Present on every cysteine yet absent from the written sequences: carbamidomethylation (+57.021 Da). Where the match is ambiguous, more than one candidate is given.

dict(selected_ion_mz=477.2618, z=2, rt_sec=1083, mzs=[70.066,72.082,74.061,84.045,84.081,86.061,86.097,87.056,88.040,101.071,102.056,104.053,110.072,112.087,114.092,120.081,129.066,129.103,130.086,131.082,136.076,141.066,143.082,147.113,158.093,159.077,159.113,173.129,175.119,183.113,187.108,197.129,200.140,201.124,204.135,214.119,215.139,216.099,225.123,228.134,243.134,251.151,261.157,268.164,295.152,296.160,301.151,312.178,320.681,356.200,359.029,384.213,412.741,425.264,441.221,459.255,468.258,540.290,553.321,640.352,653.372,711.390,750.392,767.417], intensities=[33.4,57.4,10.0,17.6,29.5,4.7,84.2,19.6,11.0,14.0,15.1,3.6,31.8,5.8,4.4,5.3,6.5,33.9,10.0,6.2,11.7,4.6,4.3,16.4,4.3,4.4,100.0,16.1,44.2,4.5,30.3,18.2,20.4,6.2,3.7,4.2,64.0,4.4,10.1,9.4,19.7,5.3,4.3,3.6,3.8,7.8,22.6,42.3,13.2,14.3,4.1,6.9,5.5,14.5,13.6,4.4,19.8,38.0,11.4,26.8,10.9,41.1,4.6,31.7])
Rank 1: SVNIVEHR
Posterior probability: 0.95
Close rivals: none close
Modified residues: none | Elemental formula: C40H68N14O13 | Calculated monoisotopic mass: 952.5090 Da | Precursor mass error: +0.0 ppm | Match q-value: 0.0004 | Taxon: Mus musculus | Precursor neutral mass: 952.509 Da
Peak assignments: y1 +R 175.119 | y2 +H 312.178 | y3 +E 441.221 | y4 +V 540.290 | y5 +I 653.372 | y6 +N 767.417 | y6++ 384.213 | b2 +SV 187.108 | b3 +N 301.151 | y1-NH3 158.093 | y2-NH3 295.152 | y6-NH3 750.392 | a2 159.113 | precursor-H2O++ 468.258 | internal NI-CO 200.140 | internal VN 214.119 | internal NI 228.134 | V immonium 72.082 | E-H2O immonium 84.045 | L/I immonium 86.097 | N immonium 87.056 | E immonium 102.056 | H immonium 110.072 | R-NH3 immonium 112.087
Probably co-isolated: ELASQIHR/2 at m/z 477.26, with b2 243.134 | y3 425.264 | y4 553.321 | y5 640.352 | y6 711.390

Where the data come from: The biological source of the sample is Mus musculus. Proximity labelling study identifying proteins near mitofusin 2: biotinylated proteins from mouse B16F10 melanoma cells stably expressing TurboID-MFN2 were enriched on streptavidin beads and analysed by proteomics. Experimental condition: strain: B16F10; material: cells; genotype: stable expression of TurboID-MFN2; extract: streptavidin pull-down of biotinylated proteins. Protease used: trypsin. The spectra come from Q Exactive, and fragmentation was by HCD.